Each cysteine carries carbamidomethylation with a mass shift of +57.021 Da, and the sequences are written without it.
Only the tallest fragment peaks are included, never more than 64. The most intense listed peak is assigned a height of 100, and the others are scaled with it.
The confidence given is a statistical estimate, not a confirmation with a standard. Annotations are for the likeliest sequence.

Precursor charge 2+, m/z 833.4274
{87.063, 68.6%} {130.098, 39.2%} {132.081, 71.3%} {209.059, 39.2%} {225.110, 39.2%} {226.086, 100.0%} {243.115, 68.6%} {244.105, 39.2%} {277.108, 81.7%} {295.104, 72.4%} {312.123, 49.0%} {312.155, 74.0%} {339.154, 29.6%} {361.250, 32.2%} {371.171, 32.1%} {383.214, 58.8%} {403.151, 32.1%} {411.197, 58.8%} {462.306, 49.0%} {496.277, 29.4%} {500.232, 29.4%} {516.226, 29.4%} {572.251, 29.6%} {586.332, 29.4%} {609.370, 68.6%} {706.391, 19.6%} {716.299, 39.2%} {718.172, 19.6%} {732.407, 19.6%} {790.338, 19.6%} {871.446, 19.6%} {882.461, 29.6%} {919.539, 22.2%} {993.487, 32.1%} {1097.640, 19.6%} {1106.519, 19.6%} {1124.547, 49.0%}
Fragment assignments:
  226.086 b2-NH3
  243.115 b2
  609.370 y5
  411.197 b4-H2O
  312.123 b3-H2O
  462.306 y4
  1124.547 y10
  225.110 b2-H2O
  361.250 y3
  403.151 internal ESAD
  993.487 y9-H2O
  882.461 y8
  706.391 y6-H2O
  871.446 b8
Interpretation: NQSVLIESADFTTLK [secure]
Molecular formula: C73H120N18O26 | Explained intensity: 41% | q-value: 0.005 | Order not fixed by the main ion series: N1-Q2, S3-L5, I6-E7, A9-D10, T13-K15

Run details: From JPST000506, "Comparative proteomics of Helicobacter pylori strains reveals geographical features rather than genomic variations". Conditions of this sample: organism: Helicobacter pylori. The peptides result from digestion with trypsin.